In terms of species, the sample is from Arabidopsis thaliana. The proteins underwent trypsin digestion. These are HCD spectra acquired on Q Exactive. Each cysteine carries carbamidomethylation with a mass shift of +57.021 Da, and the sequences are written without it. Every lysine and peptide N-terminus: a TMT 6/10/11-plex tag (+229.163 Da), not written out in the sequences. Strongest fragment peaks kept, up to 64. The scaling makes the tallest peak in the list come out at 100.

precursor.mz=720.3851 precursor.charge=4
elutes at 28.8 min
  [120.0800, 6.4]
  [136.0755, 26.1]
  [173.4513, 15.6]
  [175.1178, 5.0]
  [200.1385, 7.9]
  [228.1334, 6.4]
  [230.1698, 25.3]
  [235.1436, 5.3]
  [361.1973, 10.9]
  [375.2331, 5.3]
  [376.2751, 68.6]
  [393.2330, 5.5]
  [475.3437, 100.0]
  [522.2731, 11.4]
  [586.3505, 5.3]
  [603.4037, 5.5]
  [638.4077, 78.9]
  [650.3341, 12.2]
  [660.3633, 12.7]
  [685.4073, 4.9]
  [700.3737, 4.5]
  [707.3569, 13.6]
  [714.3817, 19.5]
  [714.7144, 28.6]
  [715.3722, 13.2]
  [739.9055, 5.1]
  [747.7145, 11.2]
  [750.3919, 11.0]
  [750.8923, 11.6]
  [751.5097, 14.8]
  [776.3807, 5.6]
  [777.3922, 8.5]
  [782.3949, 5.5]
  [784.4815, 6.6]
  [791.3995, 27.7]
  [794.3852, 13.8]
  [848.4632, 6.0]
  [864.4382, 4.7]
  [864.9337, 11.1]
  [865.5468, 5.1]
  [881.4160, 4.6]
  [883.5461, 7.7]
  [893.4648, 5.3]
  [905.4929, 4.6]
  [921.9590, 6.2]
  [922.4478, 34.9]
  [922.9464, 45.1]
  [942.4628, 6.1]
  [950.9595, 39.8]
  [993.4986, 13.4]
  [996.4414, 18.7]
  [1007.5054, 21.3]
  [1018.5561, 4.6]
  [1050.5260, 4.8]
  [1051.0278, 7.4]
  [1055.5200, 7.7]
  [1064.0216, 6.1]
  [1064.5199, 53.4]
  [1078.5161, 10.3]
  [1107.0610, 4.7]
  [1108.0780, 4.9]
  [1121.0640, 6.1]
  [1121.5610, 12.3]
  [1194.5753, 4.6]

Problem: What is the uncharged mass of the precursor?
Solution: Evaluating 4 × (m/z − 1.00728) gives 2877.511 Da.

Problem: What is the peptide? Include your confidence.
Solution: YEQGSSDGGNKFDGLNLYVK
Confidence: secure

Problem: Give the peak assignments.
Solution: [(120.0800, "immonium F"), (136.0755, "immonium Y"), (200.1385, "LN-CO internal"), (228.1334, "LN internal"), (230.1698, "whole tag"), (376.2751, "y1"), (393.2330, "b1"), (475.3437, "y2"), (522.2731, "b2"), (586.3505, "GGNK internal"), (638.4077, "y3"), (650.3341, "b3"), (707.3569, "b4"), (776.3807, "b5-H2O"), (782.3949, "b11-H2O^2"), (791.3995, "b11^2"), (794.3852, "b5"), (864.9337, "b12^2"), (881.4160, "b6"), (922.4478, "b13^2"), (922.9464, "b13^2 iso1"), (950.9595, "b14^2"), (996.4414, "b7"), (1007.5054, "b15^2"), (1055.5200, "b16-H2O^2"), (1064.5199, "b16^2"), (1121.0640, "b17^2"), (1121.5610, "b17^2 iso1")]

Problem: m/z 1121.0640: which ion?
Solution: The peak at m/z 1121.0640 belongs to b17^2, i.e. the first 17 residues (YEQGSSDGGNKFDGLNL), charge 2+.

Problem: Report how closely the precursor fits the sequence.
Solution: Calc. m/z 720.3852, error -0.1 ppm.

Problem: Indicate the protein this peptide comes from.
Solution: Polyadenylate-binding protein 4 (PAB4, O22173), residues 314 to 333 (other genes whose proteins hold it: 1).

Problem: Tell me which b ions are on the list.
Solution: b1, b2, b3, b4, b5, b6, b7, b11, b12, b13, b14, b15, b16 and b17.